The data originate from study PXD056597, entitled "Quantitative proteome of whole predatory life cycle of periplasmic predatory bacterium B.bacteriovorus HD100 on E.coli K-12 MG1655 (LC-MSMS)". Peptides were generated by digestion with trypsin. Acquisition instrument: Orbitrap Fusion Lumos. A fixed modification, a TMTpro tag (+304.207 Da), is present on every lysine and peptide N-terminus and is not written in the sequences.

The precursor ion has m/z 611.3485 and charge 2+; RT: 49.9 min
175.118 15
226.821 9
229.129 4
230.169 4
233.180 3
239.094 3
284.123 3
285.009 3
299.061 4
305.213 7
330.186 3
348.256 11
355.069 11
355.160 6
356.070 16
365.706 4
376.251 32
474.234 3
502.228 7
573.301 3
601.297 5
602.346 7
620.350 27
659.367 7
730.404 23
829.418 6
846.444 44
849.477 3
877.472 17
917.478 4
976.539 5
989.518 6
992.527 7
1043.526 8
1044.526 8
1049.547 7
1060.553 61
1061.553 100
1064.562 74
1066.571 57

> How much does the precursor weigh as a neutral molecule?
Neutral mass: 1220.682 Da; formula: (m/z − 1.00728) × 2.

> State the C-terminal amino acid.
R (arginine).

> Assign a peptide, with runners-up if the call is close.
APEGAFVAR
Match confidence: very strong
Other candidates: nothing close

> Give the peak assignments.
y1 175.118
y6 620.350
y8 846.444
b1 376.251
b3 602.346
b4 659.367
b5 730.404
b6 877.472
b7 976.539
y2-NH3 229.129
y8-NH3 829.418
a1 348.256
a6 849.477
internal-PEG 284.123
internal-PEGA 355.160
internal-PEGAF 502.228
internal-PEGAFV 601.297
cleaved tag 305.213